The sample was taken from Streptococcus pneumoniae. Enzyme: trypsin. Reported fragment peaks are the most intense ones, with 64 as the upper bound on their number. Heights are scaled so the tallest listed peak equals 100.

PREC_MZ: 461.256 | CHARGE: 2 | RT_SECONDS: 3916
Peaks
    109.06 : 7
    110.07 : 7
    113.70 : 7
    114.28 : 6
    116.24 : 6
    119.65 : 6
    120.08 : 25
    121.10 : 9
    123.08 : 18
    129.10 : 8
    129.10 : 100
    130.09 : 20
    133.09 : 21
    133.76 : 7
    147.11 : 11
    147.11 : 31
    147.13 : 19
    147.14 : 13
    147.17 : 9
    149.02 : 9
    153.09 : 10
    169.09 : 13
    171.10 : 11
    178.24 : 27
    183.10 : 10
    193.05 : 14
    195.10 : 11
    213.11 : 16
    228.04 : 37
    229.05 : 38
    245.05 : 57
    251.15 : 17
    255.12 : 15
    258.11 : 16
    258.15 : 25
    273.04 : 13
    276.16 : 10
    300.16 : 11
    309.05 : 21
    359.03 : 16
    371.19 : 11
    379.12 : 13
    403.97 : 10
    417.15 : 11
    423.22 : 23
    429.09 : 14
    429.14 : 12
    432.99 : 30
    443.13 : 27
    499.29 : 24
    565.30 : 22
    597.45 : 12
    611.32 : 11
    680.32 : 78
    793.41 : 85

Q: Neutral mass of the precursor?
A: The calculation (m/z − 1.00728) × 2 returns 920.497 Da.

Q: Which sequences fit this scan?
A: KLDAAFEK, high, 99%

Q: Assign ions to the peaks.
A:
120.08 → immonium F
129.10 → y1-H2O
130.09 → y1-NH3
147.11 → y1
258.11 → int. DAA
258.15 → y2-H2O
276.16 → y2
300.16 → int. LDA
371.19 → int. LDAA
423.22 → y3
499.29 → b5
565.30 → y5
680.32 → y6
793.41 → y7